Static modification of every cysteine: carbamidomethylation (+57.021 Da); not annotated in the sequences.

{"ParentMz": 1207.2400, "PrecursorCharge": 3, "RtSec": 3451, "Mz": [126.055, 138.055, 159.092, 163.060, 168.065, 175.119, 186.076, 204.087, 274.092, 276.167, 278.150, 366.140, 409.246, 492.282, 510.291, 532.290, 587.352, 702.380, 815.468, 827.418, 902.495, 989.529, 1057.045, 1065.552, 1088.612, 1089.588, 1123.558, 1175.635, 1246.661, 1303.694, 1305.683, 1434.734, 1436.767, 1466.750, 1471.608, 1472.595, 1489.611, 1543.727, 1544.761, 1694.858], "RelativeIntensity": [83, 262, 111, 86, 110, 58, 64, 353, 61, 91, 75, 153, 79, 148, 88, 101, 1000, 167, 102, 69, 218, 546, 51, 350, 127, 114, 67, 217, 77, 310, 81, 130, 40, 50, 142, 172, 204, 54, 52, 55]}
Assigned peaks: 159.092 -> imm. W, 175.119 -> y1, 276.167 -> y2, 409.246 -> internal PPTI, 510.291 -> internal PPTIT, 587.352 -> y5, 702.380 -> y6, 815.468 -> y7, 902.495 -> y8, 989.529 -> y9, 1057.045 -> y20-NH3++, 1065.552 -> y20++, 1175.635 -> y11, 1246.661 -> y12, 1303.694 -> y13, 1434.734 -> y14
Interpretation: LTCSVPWACEQGTPPTITWMGASVSSLDPTITR (prob. 0.90)
Molecular formula: C157H247N41O51S3 | Precursor mass error: -4.8 ppm | Matched intensity: 57% | Cleavages seen: 12 of 32 | Stretches of unproven order: L1-T13, P14-W19, S23-V24, P29-I31

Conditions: The analysed material came from Homo sapiens. Which fragmentation method? HCD.